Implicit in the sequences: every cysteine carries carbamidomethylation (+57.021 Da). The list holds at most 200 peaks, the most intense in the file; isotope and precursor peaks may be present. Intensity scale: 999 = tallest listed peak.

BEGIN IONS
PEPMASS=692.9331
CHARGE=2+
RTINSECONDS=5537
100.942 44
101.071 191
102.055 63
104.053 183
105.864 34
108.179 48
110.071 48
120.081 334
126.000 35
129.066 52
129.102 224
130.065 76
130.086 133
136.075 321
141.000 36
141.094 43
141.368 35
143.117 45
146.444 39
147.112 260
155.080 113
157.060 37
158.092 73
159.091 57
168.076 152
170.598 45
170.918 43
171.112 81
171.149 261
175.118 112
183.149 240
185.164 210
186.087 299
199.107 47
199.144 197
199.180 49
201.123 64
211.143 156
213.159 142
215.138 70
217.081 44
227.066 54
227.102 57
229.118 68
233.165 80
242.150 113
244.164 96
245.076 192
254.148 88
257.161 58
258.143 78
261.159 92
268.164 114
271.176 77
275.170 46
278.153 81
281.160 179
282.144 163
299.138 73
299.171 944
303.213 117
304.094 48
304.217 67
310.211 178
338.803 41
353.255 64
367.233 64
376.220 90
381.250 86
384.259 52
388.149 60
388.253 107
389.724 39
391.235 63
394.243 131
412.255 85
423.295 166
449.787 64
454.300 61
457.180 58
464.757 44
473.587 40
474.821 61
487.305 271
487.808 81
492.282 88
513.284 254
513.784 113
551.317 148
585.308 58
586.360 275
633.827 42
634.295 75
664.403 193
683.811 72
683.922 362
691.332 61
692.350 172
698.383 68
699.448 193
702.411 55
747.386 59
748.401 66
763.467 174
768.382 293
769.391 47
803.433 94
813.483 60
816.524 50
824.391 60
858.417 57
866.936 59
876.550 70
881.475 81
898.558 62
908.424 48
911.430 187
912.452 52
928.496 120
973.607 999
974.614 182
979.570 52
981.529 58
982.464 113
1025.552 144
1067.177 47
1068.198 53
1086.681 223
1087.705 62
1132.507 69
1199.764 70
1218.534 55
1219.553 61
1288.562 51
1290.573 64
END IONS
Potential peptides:
* QGILPIVLYIQK	99%
Modified residues: none | Chemical formula: C67H113N15O16 | Monoisotopic mass: 1383.8490 Da | Cleavages seen: 10 of 11 | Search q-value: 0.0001 | Source protein: W2 domain-containing protein (Mp_1g04800, A0AAF6ALK0) | Taxon: Marchantia polymorpha | Observed mass: 1383.852 Da | Residues whose order the peaks leave open: Q1-G2
Fragment annotation: 973.607 (y8) | 299.171 (b3) | 683.922 (p-H2O(2+)) | 136.075 (Y immonium) | 186.087 (b2) | 586.360 (int PIVLY) | 487.305 (y8(2+)) | 147.112 (y1) | 183.149 (int LP-CO) | 129.102 (y1-H2O) | 1086.681 (y9) | 185.164 (int IV-CO) | 664.403 (y5) | 101.071 (a1) | 974.614 (y8 isotope) | 281.160 (b3-H2O) | 310.211 (int PIV) | 763.467 (y6) | 423.295 (int LPIV) | 282.144 (b3-NH3) | 211.143 (int LP) | 168.076 (b2-H2O) | 551.317 (y4) | 213.159 (int IV) | 130.086 (y1-NH3) | 394.243 (b4-H2O) | 242.150 (int IQ) | 388.253 (y3) | 376.220 (int VLY) | 492.282 (b5-NH3) | 381.250 (int GILP) | 412.255 (b4) | 171.112 (int GI) | 487.808 (y8(2+) isotope) | 258.143 (y2-NH3) | 271.176 (a3) | 158.092 (a2) | 876.550 (y7) | 1199.764 (y10) | 257.161 (y2-H2O) | 384.259 (a4) | 816.524 (b8-H2O) | 275.170 (y2) | 143.117 (int GI-CO)

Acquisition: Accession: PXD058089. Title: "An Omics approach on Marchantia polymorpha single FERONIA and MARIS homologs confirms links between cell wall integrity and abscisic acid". The sample was prepared from Marchantia polymorpha. Sample details: run type: fraction series; material: thallus with rhizoids; pooled conditions: Tak-1, Tak-2, Mpfer-1, Mpmri-1; extract: strong cation exchange fractionation; fraction: SCX fraction 7. The protein sample was treated with trypsin for digestion. Acquisition details: instrument Q Exactive Plus, fragmentation HCD.